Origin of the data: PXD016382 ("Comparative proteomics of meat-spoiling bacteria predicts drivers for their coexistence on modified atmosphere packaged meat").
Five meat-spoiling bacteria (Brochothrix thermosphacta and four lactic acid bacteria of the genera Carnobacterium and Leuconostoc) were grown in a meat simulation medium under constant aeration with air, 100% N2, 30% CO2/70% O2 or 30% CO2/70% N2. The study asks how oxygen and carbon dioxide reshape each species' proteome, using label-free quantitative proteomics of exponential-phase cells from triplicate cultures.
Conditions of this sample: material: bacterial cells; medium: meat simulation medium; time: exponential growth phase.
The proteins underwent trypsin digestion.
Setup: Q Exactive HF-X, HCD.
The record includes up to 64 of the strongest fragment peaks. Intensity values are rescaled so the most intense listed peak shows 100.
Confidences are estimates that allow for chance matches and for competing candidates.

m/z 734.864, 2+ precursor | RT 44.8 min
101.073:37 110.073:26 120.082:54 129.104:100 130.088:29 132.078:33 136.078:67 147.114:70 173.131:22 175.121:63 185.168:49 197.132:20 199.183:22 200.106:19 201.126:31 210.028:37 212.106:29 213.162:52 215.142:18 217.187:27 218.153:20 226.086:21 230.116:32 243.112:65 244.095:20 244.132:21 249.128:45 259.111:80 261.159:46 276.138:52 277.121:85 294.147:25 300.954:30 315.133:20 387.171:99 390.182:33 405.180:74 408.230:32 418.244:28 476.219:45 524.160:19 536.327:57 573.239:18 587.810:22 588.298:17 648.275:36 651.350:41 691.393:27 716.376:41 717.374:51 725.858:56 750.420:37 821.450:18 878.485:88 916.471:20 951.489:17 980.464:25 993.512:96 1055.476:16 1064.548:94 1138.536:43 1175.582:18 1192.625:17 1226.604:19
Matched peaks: y1 +K 147.114, y2 +A 218.153, y9 980.464, y11 +FV 1226.604, b2 +NQ 243.112, b3 +F 390.182, y1-H2O 129.104, y1-NH3 130.088, y2-NH3 201.126, y9-CH4SO 916.471, b2-NH3 226.086, prec-H2O 2+ 725.858, immonium Q 101.073, immonium F 120.082
Candidate: NQFVDM(+15.99)QAAVMAK 0.60 or NQFVDMQAAVM(+15.99)AK 0.25
The doubt is over which residue is modified.
Precursor neutral mass: 1467.713 Da